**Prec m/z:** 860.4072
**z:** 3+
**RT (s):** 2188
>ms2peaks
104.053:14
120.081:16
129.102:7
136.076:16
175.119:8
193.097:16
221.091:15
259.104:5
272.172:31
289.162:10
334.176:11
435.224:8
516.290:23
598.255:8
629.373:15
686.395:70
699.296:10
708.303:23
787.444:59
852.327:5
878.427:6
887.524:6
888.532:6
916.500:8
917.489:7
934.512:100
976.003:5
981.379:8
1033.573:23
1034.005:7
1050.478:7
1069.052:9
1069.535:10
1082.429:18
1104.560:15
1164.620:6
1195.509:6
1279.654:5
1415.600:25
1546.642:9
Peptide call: GYLTEDKAGDSYDMVFTGININR [secure, 99%]
Calculated mass: 2578.2010 Da
Precursor error: -0.5 ppm
Cleavages seen: 15 of 22
Taxon: Cellulophaga lytica
Order not fixed by the main ion series: G1-Y2, E5-A8, G9-D10, S11-Y12, N20-I21
Assignments: {"175.119": "y1", "289.162": "y2", "516.290": "y4", "629.373": "y5", "686.395": "y6", "787.444": "y7", "934.512": "y8", "1033.573": "y9", "1164.620": "y10", "1279.654": "y11", "221.091": "b2", "334.176": "b3", "435.224": "b4", "878.427": "b8", "1050.478": "b10", "1415.600": "b13", "708.303": "b13²⁺", "1546.642": "b14", "916.500": "y8-H2O", "917.489": "y8-NH3", "699.296": "b13-H2O²⁺", "193.097": "a2", "104.053": "imm. M", "120.081": "imm. F", "136.076": "imm. Y"}

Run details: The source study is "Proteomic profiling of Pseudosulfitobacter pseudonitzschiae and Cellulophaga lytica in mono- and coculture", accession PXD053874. Species in the dataset: Cellulophaga lytica and Pseudosulfitobacter pseudonitzschiae. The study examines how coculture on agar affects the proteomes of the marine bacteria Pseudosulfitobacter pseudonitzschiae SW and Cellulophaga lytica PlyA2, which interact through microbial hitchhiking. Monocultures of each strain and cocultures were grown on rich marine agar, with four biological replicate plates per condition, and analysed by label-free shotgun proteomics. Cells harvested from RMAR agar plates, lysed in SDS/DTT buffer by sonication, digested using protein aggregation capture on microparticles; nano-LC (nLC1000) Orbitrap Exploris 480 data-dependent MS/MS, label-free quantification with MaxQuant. Conditions of this sample: material: cells from agar colonies; medium: RMAR agar (1.2% agar). Proteins were digested with trypsin. Instrument: Orbitrap Exploris 480, HCD.